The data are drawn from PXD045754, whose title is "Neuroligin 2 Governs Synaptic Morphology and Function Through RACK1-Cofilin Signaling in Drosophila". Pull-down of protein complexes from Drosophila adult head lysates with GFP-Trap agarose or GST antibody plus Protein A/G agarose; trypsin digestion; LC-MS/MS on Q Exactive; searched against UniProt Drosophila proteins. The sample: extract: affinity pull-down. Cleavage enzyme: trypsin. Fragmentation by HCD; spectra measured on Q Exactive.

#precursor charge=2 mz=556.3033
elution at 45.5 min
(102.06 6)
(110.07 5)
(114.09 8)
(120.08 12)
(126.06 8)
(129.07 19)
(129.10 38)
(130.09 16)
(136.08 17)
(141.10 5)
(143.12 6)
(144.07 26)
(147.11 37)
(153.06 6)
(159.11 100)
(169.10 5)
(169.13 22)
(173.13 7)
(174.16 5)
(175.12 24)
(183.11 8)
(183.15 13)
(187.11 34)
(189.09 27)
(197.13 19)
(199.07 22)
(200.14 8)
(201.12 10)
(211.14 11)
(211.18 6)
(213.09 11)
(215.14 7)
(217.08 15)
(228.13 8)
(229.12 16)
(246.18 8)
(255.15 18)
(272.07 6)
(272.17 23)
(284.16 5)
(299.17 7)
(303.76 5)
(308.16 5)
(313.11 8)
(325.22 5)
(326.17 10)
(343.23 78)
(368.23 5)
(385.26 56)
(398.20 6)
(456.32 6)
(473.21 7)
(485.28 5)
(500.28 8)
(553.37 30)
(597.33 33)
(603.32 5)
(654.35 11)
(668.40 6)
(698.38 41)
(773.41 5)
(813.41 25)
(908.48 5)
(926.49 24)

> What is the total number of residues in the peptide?
Residue count: 10.

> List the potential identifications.
* DTNLDPLPVK [99%]

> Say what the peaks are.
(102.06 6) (unassigned)
(110.07 5) (unassigned)
(114.09 8) (unassigned)
(120.08 12) (unassigned)
(126.06 8) (unassigned)
(129.07 19) (unassigned)
(129.10 38) (y1-H2O)
(130.09 16) (y1-NH3)
(136.08 17) (unassigned)
(141.10 5) (unassigned)
(143.12 6) (unassigned)
(144.07 26) (unassigned)
(147.11 37) (y1)
(153.06 6) (unassigned)
(159.11 100) (unassigned)
(169.10 5) (unassigned)
(169.13 22) (unassigned)
(173.13 7) (unassigned)
(174.16 5) (unassigned)
(175.12 24) (unassigned)
(183.11 8) (unassigned)
(183.15 13) (unassigned)
(187.11 34) (unassigned)
(189.09 27) (a2)
(197.13 19) (unassigned)
(199.07 22) (b2-H2O)
(200.14 8) (unassigned)
(201.12 10) (unassigned)
(211.14 11) (unassigned)
(211.18 6) (unassigned)
(213.09 11) (unassigned)
(215.14 7) (unassigned)
(217.08 15) (b2)
(228.13 8) (unassigned)
(229.12 16) (unassigned)
(246.18 8) (y2)
(255.15 18) (unassigned)
(272.07 6) (unassigned)
(272.17 23) (unassigned)
(284.16 5) (unassigned)
(299.17 7) (unassigned)
(303.76 5) (unassigned)
(308.16 5) (unassigned)
(313.11 8) (b3-H2O)
(325.22 5) (y3-H2O)
(326.17 10) (internal-LDP)
(343.23 78) (y3)
(368.23 5) (unassigned)
(385.26 56) (unassigned)
(398.20 6) (unassigned)
(456.32 6) (y4)
(473.21 7) (unassigned)
(485.28 5) (unassigned)
(500.28 8) (unassigned)
(553.37 30) (y5)
(597.33 33) (unassigned)
(603.32 5) (unassigned)
(654.35 11) (unassigned)
(668.40 6) (y6)
(698.38 41) (unassigned)
(773.41 5) (unassigned)
(813.41 25) (unassigned)
(908.48 5) (unassigned)
(926.49 24) (unassigned)
Probable co-eluting peptide: SVLDTPDLPR/2 at m/z 556.80, with y1 (175.12) | b2 (187.11) | y2 (272.17) | y3 (385.26) | y4 (500.28) | y5 (597.33) | y6 (698.38) | y7 (813.41) | y8 (926.49)